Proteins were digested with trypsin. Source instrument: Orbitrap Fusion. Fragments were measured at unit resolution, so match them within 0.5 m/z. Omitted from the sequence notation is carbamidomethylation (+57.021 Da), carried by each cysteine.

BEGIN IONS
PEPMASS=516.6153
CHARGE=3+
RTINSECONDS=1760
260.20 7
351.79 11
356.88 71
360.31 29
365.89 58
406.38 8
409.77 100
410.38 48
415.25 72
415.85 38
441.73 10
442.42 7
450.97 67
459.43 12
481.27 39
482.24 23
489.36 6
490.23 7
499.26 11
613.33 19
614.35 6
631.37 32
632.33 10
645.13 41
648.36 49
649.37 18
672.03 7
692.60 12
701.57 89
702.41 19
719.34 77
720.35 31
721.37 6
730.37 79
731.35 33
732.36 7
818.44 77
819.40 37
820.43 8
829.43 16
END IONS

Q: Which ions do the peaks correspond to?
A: 260.20 -> y2 +IK, 648.36 -> y5 +CDI, 719.34 -> y6 +A, 360.31 -> y6²⁺, 818.44 -> y7 +V, 409.77 -> y7²⁺, 459.43 -> y8²⁺ +V, 631.37 -> b5, 730.37 -> b6 +V, 365.89 -> b6²⁺, 829.43 -> b7 +V, 415.25 -> b7²⁺, 450.97 -> b8²⁺ +A, 645.13 -> b11²⁺ +CDI, 701.57 -> b12²⁺ +I, 613.33 -> b5-H2O, 406.38 -> b7-H2O²⁺, 441.73 -> b8-H2O²⁺, 692.60 -> b12-H2O²⁺, 632.33 -> b5 13C, 649.37 -> y5 13C, 720.35 -> y6 13C, 731.35 -> b6 13C, 819.40 -> y7 13C

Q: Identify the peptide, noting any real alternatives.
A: RLMETVVACDIIK
Probability correct: 99%

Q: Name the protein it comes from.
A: Carbon monoxide dehydrogenase (acsE, A0A0U3EME7), residues 237 to 249.

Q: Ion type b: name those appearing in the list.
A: b5, b6, b7, b8, b11 and b12.

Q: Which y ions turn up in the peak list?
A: y2, y5, y6, y7 and y8.

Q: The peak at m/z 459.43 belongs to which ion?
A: The peak at m/z 459.43 is y8²⁺: the last 8 residues (VVACDIIK), charge 2+.